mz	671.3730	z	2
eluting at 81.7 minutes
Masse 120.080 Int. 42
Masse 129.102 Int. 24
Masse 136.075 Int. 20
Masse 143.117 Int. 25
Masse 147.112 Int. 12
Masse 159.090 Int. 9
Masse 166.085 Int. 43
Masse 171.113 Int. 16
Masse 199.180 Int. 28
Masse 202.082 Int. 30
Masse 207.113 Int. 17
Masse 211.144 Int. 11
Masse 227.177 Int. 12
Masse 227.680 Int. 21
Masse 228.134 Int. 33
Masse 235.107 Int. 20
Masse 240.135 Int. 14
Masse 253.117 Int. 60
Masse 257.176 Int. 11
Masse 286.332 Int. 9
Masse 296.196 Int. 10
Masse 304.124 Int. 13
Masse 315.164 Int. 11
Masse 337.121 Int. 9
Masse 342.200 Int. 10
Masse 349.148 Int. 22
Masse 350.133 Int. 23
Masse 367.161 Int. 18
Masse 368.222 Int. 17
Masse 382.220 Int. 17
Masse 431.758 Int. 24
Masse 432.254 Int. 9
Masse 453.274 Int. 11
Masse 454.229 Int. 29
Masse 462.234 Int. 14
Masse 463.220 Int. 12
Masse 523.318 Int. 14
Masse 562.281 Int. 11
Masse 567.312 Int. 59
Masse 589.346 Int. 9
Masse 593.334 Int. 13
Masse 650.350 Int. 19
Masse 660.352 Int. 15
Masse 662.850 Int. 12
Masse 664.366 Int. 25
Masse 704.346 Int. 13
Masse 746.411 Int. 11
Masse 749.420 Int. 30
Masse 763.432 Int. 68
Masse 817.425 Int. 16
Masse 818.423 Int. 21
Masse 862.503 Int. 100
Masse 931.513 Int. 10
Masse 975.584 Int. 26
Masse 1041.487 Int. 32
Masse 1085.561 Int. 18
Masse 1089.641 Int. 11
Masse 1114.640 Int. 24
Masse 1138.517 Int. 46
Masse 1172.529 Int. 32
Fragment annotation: y1 +F = 166.085, y2 +S = 253.117, y3 +N = 367.161, b2 +LP = 211.144, b4 +LE = 453.274, b5 +N = 567.312, b6 +P = 664.366, b7 +V = 763.432, b8 +V = 862.503, b9 +L = 975.584, y2-H2O = 235.107, y3-H2O = 349.148, y3-NH3 = 350.133, y4-H2O = 462.234, y4-NH3 = 463.220, y5-NH3 = 562.281, b7-NH3 = 746.411, NS internal = 202.082, LN internal = 228.134, PVV internal = 296.196, LNS internal = 315.164, PLEN internal = 454.229, PLENPV internal = 650.350, imm. F = 120.080
Match: LPLENPVVLNSF, 99%
Modifications: none; Molecular formula: C63H100N14O18; Error: -1.9 ppm; Cleavages seen: 9 of 11; From protein: C-C motif chemokine 15 (CCL15, Q16663); Location: 36-47; Taxon: Homo sapiens; Measured neutral mass: 1340.731 Da

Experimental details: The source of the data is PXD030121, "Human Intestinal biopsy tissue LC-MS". Sample species: Homo sapiens. Protein cleavage by trypsin. Fragmentation: HCD; instrument: Orbitrap Exploris 480.